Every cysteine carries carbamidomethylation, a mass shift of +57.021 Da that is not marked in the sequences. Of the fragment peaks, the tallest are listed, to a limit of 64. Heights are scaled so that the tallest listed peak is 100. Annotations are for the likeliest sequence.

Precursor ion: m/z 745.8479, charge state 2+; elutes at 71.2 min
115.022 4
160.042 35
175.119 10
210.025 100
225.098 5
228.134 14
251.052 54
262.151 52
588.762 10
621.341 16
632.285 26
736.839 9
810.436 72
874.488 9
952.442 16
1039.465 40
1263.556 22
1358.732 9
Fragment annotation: 175.119: y1 +R, 621.341: y5, 952.442: y8 +SED, 1039.465: y9 +S, 588.762: y10++ +H, 1263.556: y11 +S, 632.285: y11++, 228.134: b2 +VQ, 736.839: parent-H2O++
Leading candidate: VQSHSSEDGIEFR
P(correct): 0.99
Formula: C62H95N19O24
Theoretical neutral mass: 1489.6797 Da
Matched intensity: 32%
Backbone bonds with an ion: 6 of 12
Protein: dGMP, dTMP, dhydroxyCMP kinase (PP_1964, Q88LG8)
Taxon: Pseudomonas putida
Observed mass: 1489.681 Da

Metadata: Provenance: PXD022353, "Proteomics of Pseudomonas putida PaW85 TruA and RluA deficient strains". Origin (species): Pseudomonas putida KT2440. Proteins were proteolysed with trypsin. Acquired on LTQ Orbitrap XL.